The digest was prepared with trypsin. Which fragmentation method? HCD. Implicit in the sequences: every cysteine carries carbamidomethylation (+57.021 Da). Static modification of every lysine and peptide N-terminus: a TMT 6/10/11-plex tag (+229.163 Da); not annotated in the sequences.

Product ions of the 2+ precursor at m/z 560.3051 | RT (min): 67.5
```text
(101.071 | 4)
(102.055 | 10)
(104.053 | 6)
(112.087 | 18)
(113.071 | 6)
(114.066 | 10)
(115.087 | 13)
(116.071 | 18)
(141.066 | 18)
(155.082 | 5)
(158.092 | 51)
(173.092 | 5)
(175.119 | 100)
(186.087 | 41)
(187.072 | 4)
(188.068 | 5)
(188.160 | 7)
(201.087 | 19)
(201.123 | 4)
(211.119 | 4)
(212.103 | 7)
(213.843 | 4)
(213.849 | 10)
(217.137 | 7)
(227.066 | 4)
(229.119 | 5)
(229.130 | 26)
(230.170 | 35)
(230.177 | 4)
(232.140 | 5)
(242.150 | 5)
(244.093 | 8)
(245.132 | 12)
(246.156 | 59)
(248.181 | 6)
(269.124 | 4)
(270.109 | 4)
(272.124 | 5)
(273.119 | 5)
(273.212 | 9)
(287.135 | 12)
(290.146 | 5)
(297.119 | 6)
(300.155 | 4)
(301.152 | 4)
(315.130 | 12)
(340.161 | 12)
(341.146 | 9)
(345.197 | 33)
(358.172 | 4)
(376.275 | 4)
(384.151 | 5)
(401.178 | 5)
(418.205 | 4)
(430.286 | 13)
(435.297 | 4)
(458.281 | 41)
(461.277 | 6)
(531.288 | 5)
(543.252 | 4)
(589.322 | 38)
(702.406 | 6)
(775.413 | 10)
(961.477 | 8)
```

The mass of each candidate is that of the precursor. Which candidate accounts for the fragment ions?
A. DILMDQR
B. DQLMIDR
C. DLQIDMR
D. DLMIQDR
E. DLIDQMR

The answer is D.

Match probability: 99%
What each peak is:
101.071 → immonium Q
104.053 → immonium M
112.087 → immonium R-NH3
158.092 → y1-NH3
175.119 → y1
230.170 → intact tag
273.119 → y2-NH3
290.146 → y2
345.197 → b1
401.178 → y3-NH3
418.205 → y3
430.286 → a2
458.281 → b2
531.288 → y4
589.322 → b3
702.406 → b4
775.413 → y6